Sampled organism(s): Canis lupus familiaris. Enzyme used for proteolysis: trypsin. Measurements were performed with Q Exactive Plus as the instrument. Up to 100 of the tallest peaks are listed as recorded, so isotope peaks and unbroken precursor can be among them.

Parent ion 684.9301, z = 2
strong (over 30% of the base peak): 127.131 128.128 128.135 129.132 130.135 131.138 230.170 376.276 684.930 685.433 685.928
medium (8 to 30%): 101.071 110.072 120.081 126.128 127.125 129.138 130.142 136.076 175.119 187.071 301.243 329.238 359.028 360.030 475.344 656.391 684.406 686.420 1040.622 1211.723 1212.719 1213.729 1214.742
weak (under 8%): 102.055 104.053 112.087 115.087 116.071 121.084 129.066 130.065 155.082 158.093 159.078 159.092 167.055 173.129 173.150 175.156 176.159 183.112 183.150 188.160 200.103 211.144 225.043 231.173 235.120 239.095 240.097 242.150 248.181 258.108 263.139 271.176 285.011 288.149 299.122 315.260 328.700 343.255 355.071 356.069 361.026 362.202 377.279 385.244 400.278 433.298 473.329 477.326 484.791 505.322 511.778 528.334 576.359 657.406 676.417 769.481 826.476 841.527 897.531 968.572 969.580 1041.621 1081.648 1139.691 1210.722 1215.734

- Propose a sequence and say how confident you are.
  1) (+229.16)-VAQQLQALLR (firm, 99%)

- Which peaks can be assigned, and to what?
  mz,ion
101.07,imm Q
112.09,imm R-NH3
126.13,reporter ion
127.13,reporter ion
127.13,reporter ion
128.13,reporter ion
128.14,reporter ion
129.13,reporter ion
129.14,reporter ion
130.14,reporter ion
130.14,reporter ion
131.14,reporter ion
158.09,y1-NH3
175.12,y1
230.17,cleaved tag
231.17,cleaved tag iso1
271.18,y2-NH3
301.24,a1
329.24,b1
400.28,b2
528.33,b3
656.39,b4
676.42,precursor-NH3²⁺
684.93,precursor²⁺
685.43,precursor²⁺ iso1
685.93,precursor²⁺ iso2
769.48,b5
841.53,y7
897.53,b6
968.57,b7
969.58,b7 iso1
1040.62,y9
1041.62,y9 iso1
1081.65,b8

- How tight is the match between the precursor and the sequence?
  The mass error is +0.3 ppm, as the calculated m/z is 684.9299.

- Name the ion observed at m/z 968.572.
  The peak at m/z 968.572 is the ion b7, which here means the first 7 residues (VAQQLQA), charge 1+.

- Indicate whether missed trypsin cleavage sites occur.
  No, none.